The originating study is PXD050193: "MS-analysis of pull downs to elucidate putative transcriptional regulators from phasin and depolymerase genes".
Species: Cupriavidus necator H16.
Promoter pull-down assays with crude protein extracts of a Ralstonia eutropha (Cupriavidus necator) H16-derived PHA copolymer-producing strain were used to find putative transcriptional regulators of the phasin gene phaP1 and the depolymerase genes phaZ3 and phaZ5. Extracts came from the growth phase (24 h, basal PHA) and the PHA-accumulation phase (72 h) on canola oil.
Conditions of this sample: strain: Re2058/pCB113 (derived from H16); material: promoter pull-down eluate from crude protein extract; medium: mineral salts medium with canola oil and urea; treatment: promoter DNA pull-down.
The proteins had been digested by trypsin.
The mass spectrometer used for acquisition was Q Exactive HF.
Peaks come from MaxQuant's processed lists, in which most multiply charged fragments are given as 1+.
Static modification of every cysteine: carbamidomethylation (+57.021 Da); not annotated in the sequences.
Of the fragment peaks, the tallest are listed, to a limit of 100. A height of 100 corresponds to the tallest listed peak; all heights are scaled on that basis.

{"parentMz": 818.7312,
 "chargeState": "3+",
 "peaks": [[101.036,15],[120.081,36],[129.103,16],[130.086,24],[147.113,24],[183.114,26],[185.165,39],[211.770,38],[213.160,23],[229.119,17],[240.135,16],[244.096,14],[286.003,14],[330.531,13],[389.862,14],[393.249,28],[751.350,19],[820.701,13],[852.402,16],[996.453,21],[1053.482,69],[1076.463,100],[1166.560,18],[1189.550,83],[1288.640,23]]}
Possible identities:
1. LN(deam)GDFADRDAIVLGGSTDNEFVK, probability 90%
Precursor error: +0.3 ppm
Bond coverage: 10 of 22
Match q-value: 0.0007
Protein: Alkyl hydroperoxide reductase C (H16_A1460, Q0KBM6)
Protein's organism: Cupriavidus necator
Precursor neutral mass: 2453.172 Da
Assignments:
ion	m/z
y(1)+	147.113
y(3)+	393.249
y(6)+	751.350
y(7)+	852.402
y(9)+	996.453
y(10)+	1053.482
y(11)+	1166.560
b(2)+	229.119
b(10)+	1076.463
b(11)+	1189.550
b(12)+	1288.640
y(1)-H2O+	129.103
y(1)-NH3+	130.086
int IV-CO	185.165
int IV	213.160
Imm-F	120.081